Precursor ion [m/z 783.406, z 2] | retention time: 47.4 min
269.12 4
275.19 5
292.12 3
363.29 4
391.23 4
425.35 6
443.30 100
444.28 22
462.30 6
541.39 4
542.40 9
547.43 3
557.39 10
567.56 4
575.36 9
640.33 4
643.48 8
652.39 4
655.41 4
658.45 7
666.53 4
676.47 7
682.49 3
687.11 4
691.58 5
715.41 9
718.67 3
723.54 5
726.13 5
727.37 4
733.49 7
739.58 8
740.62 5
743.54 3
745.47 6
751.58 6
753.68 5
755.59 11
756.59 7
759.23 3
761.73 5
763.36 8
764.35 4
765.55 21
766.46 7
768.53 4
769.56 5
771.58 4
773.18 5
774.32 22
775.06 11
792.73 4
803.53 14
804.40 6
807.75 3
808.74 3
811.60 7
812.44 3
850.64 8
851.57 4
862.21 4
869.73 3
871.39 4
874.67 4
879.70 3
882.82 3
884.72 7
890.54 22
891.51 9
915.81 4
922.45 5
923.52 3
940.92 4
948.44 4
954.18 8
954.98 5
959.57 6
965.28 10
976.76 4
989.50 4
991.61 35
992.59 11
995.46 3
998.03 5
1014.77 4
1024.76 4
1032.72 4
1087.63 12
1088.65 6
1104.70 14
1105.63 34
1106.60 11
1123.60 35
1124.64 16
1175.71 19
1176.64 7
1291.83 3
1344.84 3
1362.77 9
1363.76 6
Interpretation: SFGVALTSC[Carbamidomethyl]TVPAAGK
Confidence: 99%
PTMs: carbamidomethylation on C9 | Chemical formula: C68H112N18O22S | Calculated mass: 1564.7919 Da | Share of listed intensity explained: 57% | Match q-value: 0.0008 | Observed mass: 1564.797 Da | Order not fixed by the main ion series: S1-G3, P12-A13, G15-K16
Ion assignments: y5 (443.30), y6 (542.40), y7 (643.48), y8 (803.53), y9 (890.54), y10 (991.61), y11 (1104.70), y12 (1175.71), b3 (292.12), b4 (391.23), b5 (462.30), b6 (575.36), b7 (676.47), b9 (923.52), b11 (1123.60), b13 (1291.83), b14 (1362.77), y5-H2O (425.35), y11-NH3 (1087.63), b6-H2O (557.39), b7-H2O (658.45), b8-H2O (745.47), b11-H2O (1105.63), b14-H2O (1344.84), a4 (363.29), a6 (547.43), precursor-H2O++ (774.32), y8 13C (804.40), y9 13C (891.51), y10 13C (992.59), y11-NH3 13C (1088.65), b11-H2O 13C (1106.60), b11 13C (1124.64), y12 13C (1176.64), b14 13C (1363.76)

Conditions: Sample from Cutibacterium granulosum DSM 20700. Digestion: trypsin. Fragmentation: CID; instrument: Orbitrap Fusion Lumos. MS2 resolution: low (0.5 m/z tolerance).